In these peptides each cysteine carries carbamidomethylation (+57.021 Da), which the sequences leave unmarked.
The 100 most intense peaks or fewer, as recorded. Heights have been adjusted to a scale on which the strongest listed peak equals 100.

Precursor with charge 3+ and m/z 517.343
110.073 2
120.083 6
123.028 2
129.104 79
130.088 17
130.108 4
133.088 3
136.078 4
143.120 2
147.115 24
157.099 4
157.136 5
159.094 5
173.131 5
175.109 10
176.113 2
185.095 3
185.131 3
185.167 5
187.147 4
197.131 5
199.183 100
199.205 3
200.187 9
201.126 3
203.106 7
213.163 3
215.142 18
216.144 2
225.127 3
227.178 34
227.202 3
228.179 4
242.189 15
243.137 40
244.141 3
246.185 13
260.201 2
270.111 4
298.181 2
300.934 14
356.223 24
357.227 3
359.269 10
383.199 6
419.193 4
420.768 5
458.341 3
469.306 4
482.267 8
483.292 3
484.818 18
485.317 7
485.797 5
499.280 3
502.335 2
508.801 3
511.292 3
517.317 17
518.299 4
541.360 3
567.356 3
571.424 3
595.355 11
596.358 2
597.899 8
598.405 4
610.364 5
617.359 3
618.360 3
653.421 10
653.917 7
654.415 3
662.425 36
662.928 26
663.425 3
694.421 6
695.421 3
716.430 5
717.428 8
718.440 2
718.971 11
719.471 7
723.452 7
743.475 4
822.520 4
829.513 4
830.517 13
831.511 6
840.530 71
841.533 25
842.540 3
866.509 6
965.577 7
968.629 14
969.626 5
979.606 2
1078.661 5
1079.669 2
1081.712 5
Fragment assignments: 129.10 y1-H2O+, 130.09 y1-NH3+, 130.11 y1-H2O+ isotope, 147.12 y1+, 185.17 int(IV-CO), 199.18 a2+, 200.19 a2+ isotope, 213.16 int(IV), 215.14 int(LE-CO), 216.14 int(LE-CO) isotope, 225.13 int(LE-H2O), 227.18 b2+, 228.18 b2+ isotope, 242.19 int(IK), 243.14 int(LE), 244.14 int(LE) isotope, 246.19 y2+, 270.11 int(PGD), 356.22 b3+, 357.23 b3+ isotope, 359.27 y3+, 383.20 int(PGDI), 420.77 y8++, 458.34 y4+, 469.31 b4+, 482.27 int(PGDIV), 484.82 y9++, 485.32 y9++ isotope, 541.36 y10++, 571.42 y5+, 595.36 int(PGDIVL), 596.36 int(PGDIVL) isotope, 597.90 y11++, 598.41 y11++ isotope, 653.42 y12-H2O++, 653.92 y12-H2O++ isotope, 654.42 y12-H2O++ 2nd isotope, 662.43 y12++, 662.93 y12++ isotope, 663.43 y12++ 2nd isotope, 718.97 y13++, 719.47 y13++ isotope, 743.48 y7+, 822.52 y8-H2O+, 840.53 y8+, 841.53 y8+ isotope, 842.54 y8+ 2nd isotope, 968.63 y9+, 969.63 y9+ isotope, 979.61 b9+, 1081.71 y10+
Top hit: LLELIKPGDIVLVK [confident, 99%]
PTMs: none; Share of listed intensity explained: 76%; Bond coverage: 12 of 13; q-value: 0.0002; From protein: Recombinase family protein (RAK27_18525, A0AAW9JUV9); Residues: 50-63; Taxon: Carnobacterium maltaromaticum; Neutral mass: 1549.007 Da

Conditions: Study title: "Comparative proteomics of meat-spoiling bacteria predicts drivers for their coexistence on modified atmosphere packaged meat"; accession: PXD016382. Conditions of this sample: material: bacterial cells; medium: meat simulation medium; time: exponential growth phase. Cleaved with trypsin. Instrument and fragmentation method: Q Exactive HF-X, HCD.